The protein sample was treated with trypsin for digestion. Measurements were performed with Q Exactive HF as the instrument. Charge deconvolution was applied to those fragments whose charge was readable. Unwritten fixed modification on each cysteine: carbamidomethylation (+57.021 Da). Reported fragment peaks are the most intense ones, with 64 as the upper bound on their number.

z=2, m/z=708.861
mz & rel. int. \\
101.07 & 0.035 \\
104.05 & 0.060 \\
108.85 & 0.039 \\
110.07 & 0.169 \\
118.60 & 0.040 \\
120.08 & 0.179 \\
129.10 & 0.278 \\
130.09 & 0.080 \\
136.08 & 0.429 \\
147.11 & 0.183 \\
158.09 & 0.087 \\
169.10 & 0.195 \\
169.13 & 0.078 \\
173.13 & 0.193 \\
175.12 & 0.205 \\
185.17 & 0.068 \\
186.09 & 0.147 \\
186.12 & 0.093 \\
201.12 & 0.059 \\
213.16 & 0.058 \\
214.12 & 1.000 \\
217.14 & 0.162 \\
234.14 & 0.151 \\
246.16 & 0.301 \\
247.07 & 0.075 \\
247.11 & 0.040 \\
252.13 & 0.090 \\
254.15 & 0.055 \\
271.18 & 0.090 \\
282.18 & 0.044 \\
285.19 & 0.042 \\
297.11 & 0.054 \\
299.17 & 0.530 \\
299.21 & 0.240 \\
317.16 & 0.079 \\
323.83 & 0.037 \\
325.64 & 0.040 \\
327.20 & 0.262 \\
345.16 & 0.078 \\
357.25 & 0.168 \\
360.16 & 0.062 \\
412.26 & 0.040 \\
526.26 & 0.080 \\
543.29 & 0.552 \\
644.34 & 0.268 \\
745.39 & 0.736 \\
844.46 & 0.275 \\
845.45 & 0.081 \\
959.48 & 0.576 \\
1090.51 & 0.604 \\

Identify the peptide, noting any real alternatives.
GGVIMDVTTPAEAR 0.99

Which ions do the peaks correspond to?
y1+ (175.12), y2+ (246.16), y5+ (543.29), y6+ (644.34), y7+ (745.39), y8+ (844.46), y9+ (959.48), y10+ (1090.51), b3+ (214.12), b4+ (327.20), y1-NH3+ (158.09), y5-NH3+ (526.26), a3+ (186.12), a4+ (299.21), int(PA) (169.10), int(VT-CO) (173.13), int(VI-CO) (185.17), int(VT) (201.12), int(VI) (213.16), int(MD) (247.07), int(IMD) (360.16), imm(M) (104.05)

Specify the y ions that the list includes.
y1, y2, y5, y6, y7, y8, y9 and y10.

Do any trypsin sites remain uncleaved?
Count: 0.

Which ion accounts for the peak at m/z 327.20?
The ion b4+ accounts for m/z 327.20: the first 4 residues (GGVI), charge 1+.